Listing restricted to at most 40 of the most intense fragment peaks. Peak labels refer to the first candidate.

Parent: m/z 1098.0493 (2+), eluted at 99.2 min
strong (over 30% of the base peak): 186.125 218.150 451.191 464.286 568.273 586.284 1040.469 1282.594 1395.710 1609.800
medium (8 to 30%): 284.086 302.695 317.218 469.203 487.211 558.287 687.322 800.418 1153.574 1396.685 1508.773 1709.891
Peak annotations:
y2 +AK 218.150
y3 +V 317.218
y4 +F 464.286
y9 1040.469
y10 +L 1153.574
y11 +E 1282.594
y12 +I 1395.710
y13 +L 1508.773
y14 +T 1609.800
b5 487.211
b6 +V 586.284
b7 +T 687.322
b8 +L 800.418
b3-H2O 284.086
b5-H2O 469.203
b6-H2O 568.273
a6 558.287
internal GK 186.125
Suggested sequence: EGDGKVTLIELAC[Carbamidomethyl]ETDFVAK
P(correct): 99%
Also possible: none
Calculated mass: 2194.0828 Da | Matched intensity: 89% | Cleavages seen: 10 of 19 | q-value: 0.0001 | Residues whose order the peaks leave open: E1-K5, A12-D16, A19-K20

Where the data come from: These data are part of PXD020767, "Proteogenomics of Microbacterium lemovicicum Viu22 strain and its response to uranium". The sample was sourced from Microbacterium sp. LEw-1055. Sample details: strain: Viu22. Enzymatic digestion was performed using trypsin. Measurements were performed with Q Exactive HF as the instrument.